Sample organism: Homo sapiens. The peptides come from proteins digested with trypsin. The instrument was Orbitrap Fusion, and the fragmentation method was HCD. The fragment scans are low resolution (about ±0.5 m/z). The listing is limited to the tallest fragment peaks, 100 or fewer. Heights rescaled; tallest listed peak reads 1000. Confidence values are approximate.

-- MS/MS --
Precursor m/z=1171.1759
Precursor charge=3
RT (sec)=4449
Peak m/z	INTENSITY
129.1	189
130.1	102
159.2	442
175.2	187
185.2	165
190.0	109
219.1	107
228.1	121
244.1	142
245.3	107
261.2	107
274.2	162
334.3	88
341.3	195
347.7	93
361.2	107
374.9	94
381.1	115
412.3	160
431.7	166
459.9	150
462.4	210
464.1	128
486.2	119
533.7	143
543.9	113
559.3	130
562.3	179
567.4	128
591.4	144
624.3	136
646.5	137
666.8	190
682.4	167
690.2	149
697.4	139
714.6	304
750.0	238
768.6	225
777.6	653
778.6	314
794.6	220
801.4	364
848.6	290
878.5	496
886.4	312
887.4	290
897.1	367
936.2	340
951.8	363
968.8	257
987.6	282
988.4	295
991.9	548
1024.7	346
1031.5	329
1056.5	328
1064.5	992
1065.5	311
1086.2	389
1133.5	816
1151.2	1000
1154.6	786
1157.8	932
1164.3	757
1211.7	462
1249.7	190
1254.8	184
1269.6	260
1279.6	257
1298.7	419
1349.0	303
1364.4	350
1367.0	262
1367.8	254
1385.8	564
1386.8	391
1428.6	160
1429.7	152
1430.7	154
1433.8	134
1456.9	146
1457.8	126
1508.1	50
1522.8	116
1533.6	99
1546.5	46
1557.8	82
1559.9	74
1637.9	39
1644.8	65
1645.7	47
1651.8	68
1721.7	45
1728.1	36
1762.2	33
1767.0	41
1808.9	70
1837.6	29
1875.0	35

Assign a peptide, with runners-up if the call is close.
AREEASNESGFWSADETSTASSFWTGEETSVR
Assignment confidence: 99%

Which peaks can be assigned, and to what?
{"159.2": "W immonium", "175.2": "y1+", "228.1": "b2+", "274.2": "y2+", "361.2": "y3+", "462.4": "y4+", "486.2": "b4+", "591.4": "y5+", "777.6": "y7+", "778.6": "y7+ isotope", "878.5": "y8+", "1031.5": "b10+", "1064.5": "y9+", "1065.5": "y9+ isotope", "1151.2": "b22++", "1211.7": "y10+", "1269.6": "y23++", "1298.7": "y11+", "1385.8": "y12+", "1386.8": "y12+ isotope", "1522.8": "b14+", "1557.8": "y14+", "1644.8": "y15+", "1645.7": "y15+ isotope", "1767.0": "b16+", "1875.0": "y17+"}

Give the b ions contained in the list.
b2, b4, b10, b14, b16 and b22.